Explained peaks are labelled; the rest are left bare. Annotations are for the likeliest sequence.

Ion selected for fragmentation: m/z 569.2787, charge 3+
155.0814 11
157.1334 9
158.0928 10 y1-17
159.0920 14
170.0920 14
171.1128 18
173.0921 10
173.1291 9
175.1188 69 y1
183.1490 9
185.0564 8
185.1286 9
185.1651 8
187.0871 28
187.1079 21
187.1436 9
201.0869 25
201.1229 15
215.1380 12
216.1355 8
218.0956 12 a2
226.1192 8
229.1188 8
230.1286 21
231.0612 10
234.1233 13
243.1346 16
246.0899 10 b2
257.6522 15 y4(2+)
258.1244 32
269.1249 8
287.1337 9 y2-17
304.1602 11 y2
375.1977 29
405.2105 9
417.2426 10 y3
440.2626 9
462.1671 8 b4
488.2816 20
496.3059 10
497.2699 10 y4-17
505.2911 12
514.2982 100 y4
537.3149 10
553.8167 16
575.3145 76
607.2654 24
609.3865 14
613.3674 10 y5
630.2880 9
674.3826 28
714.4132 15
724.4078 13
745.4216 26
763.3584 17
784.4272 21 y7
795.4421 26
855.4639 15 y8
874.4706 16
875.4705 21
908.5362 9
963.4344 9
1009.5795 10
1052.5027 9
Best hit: NMTDLFEAGNVPLER
Probability correct: 0.99
Mods: none; Calculated monoisotopic mass: 1704.8141 Da; Intensity explained: 28%; Bonds covered: 9 of 14; Protein: Lipoprotein, putative (SPO3883, Q5LLN9); Position in protein: 331-345; Species: Ruegeria pomeroyi; Residues whose order the peaks leave open: N1-M2, T3-D4, L5-E7, G9-N10
Likely also present: QALADMIAEGVSDETR (3+), giving y3 at 405.2105, y5 at 607.2654, b6 at 630.2880, y7 at 763.3584, y9 at 963.4344

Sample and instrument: The study covers Alteromonas macleodii and Ruegeria pomeroyi DSS-3. The protease used was trypsin. Instrument of acquisition: Orbitrap Fusion.